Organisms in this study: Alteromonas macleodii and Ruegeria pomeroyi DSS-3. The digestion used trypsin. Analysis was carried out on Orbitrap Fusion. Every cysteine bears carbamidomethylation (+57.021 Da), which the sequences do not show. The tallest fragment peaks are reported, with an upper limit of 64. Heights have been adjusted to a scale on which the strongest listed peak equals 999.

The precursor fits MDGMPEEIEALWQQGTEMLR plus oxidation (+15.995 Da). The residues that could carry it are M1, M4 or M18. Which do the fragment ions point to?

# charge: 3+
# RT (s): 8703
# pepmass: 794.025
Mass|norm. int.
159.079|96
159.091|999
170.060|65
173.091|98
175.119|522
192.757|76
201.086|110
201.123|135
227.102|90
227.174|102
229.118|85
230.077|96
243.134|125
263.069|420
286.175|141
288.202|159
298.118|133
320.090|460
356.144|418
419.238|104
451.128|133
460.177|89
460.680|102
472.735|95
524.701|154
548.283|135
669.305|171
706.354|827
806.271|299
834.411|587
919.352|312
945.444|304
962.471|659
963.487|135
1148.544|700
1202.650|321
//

A fit to b2 at 263.069 and b3 at 320.090 is obtained with M1 and not with M4. A modification at M1 accounts for y6 at 706.354, y8 at 962.471 and y9 at 1148.544, whereas one at M18 does not. The modification resides on M1; written in full, M[Oxidation]DGMPEEIEALWQQGTEMLR.

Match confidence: 0.99
Identified fragments: 159.091 -> immonium W, 706.354 -> y6, 1148.544 -> y9, 962.471 -> y8, 834.411 -> y7, 175.119 -> y1, 320.090 -> b3, 263.069 -> b2, 356.144 -> int PEE, 919.352 -> b8, 945.444 -> y8-NH3, 806.271 -> b7, 669.305 -> int PEEIEA, 288.202 -> y2, 548.283 -> y4, 451.128 -> b4, 243.134 -> int EI, 201.086 -> int EA, 419.238 -> y3, 173.091 -> int EA-CO, 472.735 -> y8-H2O(2+), 227.102 -> int PE